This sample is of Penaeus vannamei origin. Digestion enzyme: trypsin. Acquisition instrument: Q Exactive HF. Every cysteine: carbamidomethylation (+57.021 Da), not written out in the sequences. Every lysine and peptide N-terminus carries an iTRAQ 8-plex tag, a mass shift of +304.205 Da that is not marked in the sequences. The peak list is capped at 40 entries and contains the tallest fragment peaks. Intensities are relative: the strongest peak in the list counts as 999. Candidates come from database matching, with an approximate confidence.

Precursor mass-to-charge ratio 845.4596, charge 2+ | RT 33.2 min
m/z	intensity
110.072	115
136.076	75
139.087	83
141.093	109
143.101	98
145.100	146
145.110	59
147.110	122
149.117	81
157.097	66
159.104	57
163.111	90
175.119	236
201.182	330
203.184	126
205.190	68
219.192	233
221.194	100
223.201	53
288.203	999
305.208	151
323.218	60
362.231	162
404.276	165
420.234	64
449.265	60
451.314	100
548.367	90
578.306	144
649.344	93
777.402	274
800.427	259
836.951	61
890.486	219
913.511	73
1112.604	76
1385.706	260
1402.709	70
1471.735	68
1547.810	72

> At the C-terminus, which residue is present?
Arginine, written R.

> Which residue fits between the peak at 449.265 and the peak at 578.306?
With a residue mass of 129.043, glutamate (E) matches the gap of 129.041.

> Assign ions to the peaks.
y1 +R = 175.119, y2 +L = 288.203, y8 = 800.427, y9 +L = 913.511, y11 +AQ = 1112.604, b1 +G = 362.231, b2 +S = 449.265, b3 +E = 578.306, b4 +A = 649.344, b5 +Q = 777.402, b6 +L = 890.486, b12 = 1402.709

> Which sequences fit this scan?
GSEAQLPASAADLR, very strong, 99%

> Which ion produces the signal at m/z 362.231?
The m/z 362.231 peak is b1, meaning the first residue (G), charge 1+.

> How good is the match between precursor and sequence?
The calculated m/z comes out at 845.4573, for an error of +2.7 ppm.

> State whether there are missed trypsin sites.
The peptide contains none.

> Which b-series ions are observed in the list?
b1, b2, b3, b4, b5, b6 and b12.